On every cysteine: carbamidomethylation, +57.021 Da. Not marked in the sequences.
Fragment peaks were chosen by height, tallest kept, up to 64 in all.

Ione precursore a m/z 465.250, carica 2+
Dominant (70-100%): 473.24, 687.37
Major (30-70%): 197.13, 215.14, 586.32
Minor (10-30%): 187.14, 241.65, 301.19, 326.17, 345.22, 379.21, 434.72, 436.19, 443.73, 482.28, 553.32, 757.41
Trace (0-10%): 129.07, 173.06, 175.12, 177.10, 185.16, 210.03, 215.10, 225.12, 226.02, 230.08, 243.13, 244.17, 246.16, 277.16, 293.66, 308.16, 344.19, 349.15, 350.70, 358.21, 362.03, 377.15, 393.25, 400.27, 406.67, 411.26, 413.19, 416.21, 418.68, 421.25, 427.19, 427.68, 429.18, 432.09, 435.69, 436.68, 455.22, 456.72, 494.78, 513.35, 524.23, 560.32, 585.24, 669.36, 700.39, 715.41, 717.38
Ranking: {"EITLGDGPK": 0.99}
Elemental formula: C40H68N10O15 | Share of listed intensity explained: 51% | Bonds covered: 6 of 8 | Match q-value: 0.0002 | Protein's organism: Dehalococcoides mccartyi | Precursor neutral mass: 928.485 Da | Order not fixed by the main ion series: E1-I2, P8-K9
Labelled peaks: int GD = 173.06 | a2 = 215.14 | b2-H2O = 225.12 | int GDG = 230.08 | b2 = 243.13 | y2 = 244.17 | y6++ = 293.66 | y3 = 301.19 | b3-H2O = 326.17 | y4 = 416.21 | y5-H2O = 455.22 | y5 = 473.24 | y6 = 586.32 | y7-H2O = 669.36 | y7 = 687.37

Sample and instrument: The sample was taken from Dehalococcoides mccartyi CBDB1. Recorded for this sample: strain: CBDB1; material: cells; medium: carbonate-buffered synthetic medium with acetate, hydrogen and 1,2,3-trichlorobenzene. Enzymatic digestion was performed using trypsin.